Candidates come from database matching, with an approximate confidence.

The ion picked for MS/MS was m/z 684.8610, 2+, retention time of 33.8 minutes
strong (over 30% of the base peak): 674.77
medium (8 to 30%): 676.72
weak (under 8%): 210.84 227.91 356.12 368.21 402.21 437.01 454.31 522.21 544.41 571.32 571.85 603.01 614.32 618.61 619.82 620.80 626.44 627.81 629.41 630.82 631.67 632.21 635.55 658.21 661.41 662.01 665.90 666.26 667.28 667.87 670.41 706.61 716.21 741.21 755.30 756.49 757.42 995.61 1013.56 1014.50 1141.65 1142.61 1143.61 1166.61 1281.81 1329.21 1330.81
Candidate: VQKEESTLSYGK
Confidence in the match: 0.99
Modifications: none
Formula: C59H97N15O22
Monoisotopic mass: 1367.6933 Da
Intensity explained: 21%
Cleavages seen: 5 of 11
Protein: DNA-directed RNA polymerase subunit alpha (rpoA, S7T9I8)
Protein positions: 20-31
Order not fixed by the main ion series: S6-L8, S9-K12
Peaks accounted for: 676.72: p-NH3++, 571.32: y10++, 1013.56: y9+, 635.55: y11++, 755.30: y7+, 756.49: y7+ isotope, 227.91: b2+, 614.32: b5+, 356.12: b3+, 454.31: y4+, 1014.50: y9+ isotope

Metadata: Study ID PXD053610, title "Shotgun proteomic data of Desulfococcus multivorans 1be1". Derived from Desulfococcus multivorans DSM 2059. Conditions of this sample: strain: 1be1 (DSM 2059); material: cells; extract: whole-cell lysate, tryptic digest (soluble proteins, shotgun). Protein digestion was performed with trypsin. The experiment used Bruker Daltonics amaZon series as its mass spectrometer. Fragment tolerance: 0.5 m/z.